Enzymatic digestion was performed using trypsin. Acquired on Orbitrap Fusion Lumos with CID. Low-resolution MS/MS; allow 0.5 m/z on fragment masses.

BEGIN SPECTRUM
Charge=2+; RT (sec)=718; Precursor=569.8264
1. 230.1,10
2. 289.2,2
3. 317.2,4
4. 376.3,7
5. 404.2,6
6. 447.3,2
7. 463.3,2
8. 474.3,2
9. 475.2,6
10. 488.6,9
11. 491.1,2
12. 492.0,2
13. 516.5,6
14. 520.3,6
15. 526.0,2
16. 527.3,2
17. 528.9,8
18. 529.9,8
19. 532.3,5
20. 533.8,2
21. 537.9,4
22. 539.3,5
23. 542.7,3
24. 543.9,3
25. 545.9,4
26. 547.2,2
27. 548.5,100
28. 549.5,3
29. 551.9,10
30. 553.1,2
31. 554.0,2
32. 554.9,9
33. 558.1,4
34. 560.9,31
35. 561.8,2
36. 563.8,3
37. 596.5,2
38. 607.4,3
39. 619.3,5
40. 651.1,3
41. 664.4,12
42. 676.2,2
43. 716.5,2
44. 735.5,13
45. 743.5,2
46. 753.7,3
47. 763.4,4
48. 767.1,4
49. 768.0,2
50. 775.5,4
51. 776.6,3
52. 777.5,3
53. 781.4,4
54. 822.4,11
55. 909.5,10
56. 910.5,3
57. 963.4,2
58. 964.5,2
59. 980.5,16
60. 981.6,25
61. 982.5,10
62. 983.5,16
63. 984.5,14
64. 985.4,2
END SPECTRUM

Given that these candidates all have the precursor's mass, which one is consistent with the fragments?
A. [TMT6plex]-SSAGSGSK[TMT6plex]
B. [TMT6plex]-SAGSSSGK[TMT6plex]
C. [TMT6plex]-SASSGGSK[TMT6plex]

Choose A, [TMT6plex]-SSAGSGSK[TMT6plex]. A count of matched b and y ions gives 14 for A, 8 for B and 12 for C.

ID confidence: 0.99
Fragment matches: 463.3 -> y2; 520.3 -> y3; 607.4 -> y4; 664.4 -> y5; 735.5 -> y6; 822.4 -> y7; 317.2 -> b1; 404.2 -> b2; 475.2 -> b3; 532.3 -> b4; 619.3 -> b5; 763.4 -> b7; 289.2 -> a1; 447.3 -> a3; 560.9 -> precursor-H2O^2